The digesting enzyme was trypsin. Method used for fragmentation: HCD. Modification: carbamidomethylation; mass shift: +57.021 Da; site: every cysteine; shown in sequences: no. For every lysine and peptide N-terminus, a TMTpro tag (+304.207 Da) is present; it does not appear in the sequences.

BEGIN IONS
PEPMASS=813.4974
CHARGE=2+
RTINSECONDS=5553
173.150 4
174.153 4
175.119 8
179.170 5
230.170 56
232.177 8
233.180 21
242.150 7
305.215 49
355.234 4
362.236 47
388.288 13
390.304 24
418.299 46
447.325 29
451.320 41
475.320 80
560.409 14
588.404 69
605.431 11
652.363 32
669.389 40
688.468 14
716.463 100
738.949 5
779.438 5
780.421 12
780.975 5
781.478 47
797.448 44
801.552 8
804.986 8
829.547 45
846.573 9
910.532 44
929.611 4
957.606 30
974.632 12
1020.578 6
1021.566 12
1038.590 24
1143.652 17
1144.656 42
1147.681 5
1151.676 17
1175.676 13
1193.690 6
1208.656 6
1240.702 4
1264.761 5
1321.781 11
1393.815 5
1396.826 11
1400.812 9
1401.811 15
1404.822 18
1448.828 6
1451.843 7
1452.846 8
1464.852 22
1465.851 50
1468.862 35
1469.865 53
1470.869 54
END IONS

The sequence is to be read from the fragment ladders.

The precursor ion (m/z 813.4974, charge 2+) has a neutral mass of 1624.980 Da.

y ions, from the C-terminus, starting at water plus a proton (19.018):
y1 451.320: +432.302 = K(+304.21)
y? 669.389: +218.069 = a gap that fits A + M(+15.99), or M + S (order open)
y? 797.448: +128.059 = Q
y? 910.532: +113.084 = L/I
y? 1038.590: +128.058 = Q
y? 1151.676: +113.086 = L/I
y? 1264.761: +113.085 = L/I
From the last y ion to the intact peptide (MH+): 361.23 = G with the terminal +304.21

Reading from the N-terminal end, the b series starts at a proton (1.007):
b1 362.236: +361.229 = G with the terminal +304.21
b2 475.320: +113.084 = L/I
b3 588.404: +113.084 = L/I
b4 716.463: +128.059 = Q
b5 829.547: +113.084 = L/I
b6 957.606: +128.059 = Q
b? 1175.676: +218.070 = a gap that fits A + M(+15.99), or M + S (order open)
Last b ion to whole peptide (MH+, less water): 432.30 = K(+304.21)

What the steps support is GLLQLQ[gap 218.070]K; they leave the rest open. L stands for leucine or isoleucine, which have the same mass.

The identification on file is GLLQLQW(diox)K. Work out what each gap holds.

218.070 = W(diox) (calculated 218.069)
Peptide mass: 1624.980 Da (calculated).

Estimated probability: 90%
Assigned peaks: 716.46 = b4, 475.32 = b2, 588.40 = b3, 305.22 = cleaved tag, 362.24 = b1, 829.55 = b5, 797.45 = y3, 910.53 = y4, 451.32 = y1, 669.39 = y2, 652.36 = y2-NH3, 957.61 = b6, 447.33 = a2, 1038.59 = y5, 1151.68 = y6, 560.41 = a3, 688.47 = a4, 1175.68 = b7, 1021.57 = y5-NH3, 780.42 = y3-NH3, 801.55 = a5, 804.99 = prec-NH3++, 242.15 = internal-LQ, 779.44 = y3-H2O, 1264.76 = y7, 1147.68 = a7, 929.61 = a6, 355.23 = internal-LLQ